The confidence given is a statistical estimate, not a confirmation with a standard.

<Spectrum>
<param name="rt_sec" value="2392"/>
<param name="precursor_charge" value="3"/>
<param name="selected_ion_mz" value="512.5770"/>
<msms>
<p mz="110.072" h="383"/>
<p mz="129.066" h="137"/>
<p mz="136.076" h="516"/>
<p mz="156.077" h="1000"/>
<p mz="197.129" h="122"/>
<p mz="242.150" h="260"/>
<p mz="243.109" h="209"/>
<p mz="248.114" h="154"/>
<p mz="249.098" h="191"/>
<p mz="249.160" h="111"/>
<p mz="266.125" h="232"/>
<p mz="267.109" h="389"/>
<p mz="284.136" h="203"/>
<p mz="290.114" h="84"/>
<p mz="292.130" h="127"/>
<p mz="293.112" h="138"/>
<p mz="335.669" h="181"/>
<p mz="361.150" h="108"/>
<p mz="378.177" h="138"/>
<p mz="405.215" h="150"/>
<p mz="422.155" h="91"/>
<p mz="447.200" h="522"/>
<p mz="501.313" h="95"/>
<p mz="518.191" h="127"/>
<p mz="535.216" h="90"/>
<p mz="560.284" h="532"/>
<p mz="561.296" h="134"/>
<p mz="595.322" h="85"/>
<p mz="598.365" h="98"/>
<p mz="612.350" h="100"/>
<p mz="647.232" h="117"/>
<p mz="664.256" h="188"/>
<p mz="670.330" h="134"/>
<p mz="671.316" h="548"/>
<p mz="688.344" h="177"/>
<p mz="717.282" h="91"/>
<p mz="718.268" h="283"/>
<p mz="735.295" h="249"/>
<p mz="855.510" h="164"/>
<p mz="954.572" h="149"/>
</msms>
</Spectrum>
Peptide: AGNYEEALQLYQH
P(correct): 99%
Mods: none
Chemical formula: C68H98N18O23
Error: +2.6 ppm
Bonds covered: 10 of 12
Protein's organism: Homo sapiens
Neutral mass: 1534.709 Da
Labelled peaks:
y1	156.077
y5-NH3	671.316
y4	560.284
y3	447.200
imm(Y)	136.076
y2-NH3	267.109
imm(H)	110.072
b7-NH3	718.268
internal LQ	242.150
b7	735.295
y2-H2O	266.125
b3	243.109
y2	284.136
b6	664.256
y5	688.344
internal QLY	405.215
internal YE	293.112
b2	129.066
b5-NH3	518.191
internal YQ	292.130
b6-NH3	647.232
b7-H2O	717.282
internal YEE	422.155
b5	535.216

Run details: The specimen is from Homo sapiens. Fragmentation technique: HCD.